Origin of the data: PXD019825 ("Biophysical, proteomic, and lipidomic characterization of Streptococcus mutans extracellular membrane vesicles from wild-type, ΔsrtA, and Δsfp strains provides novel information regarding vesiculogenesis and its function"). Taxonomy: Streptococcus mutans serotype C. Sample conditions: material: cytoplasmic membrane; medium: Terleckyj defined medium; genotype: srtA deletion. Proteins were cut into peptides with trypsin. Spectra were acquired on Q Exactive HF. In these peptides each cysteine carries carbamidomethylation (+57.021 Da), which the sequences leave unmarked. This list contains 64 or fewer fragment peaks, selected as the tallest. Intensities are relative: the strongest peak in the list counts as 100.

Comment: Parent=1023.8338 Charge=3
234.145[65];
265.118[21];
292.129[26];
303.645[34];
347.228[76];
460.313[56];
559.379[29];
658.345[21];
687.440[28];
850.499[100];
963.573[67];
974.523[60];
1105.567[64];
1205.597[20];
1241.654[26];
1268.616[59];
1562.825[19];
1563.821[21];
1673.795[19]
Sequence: KIITQEFNMYQDDSDDYLYQVILSK
Est. probability: 99%
Modified residues: none | Molecular formula: C138H209N31O46S | Intensity explained: 83% | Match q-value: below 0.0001 | Protein match: Insulinase family protein (IGS65_007535, A0AAX1K1A2) | Protein positions: 141-165 | Species: Streptococcus mutans | Measured neutral mass: 3068.480 Da | Order taken from the database: K1-N8, D12-D15, D16-Y17, S24-K25
Marked peaks: 234.145 is y2, 292.129 is internal YQ, 347.228 is y3, 460.313 is y4, 559.379 is y5, 687.440 is y6, 850.499 is y7, 963.573 is y8, 974.523 is b8, 1105.567 is b9, 1241.654 is y10, 1268.616 is b10, 1673.795 is y14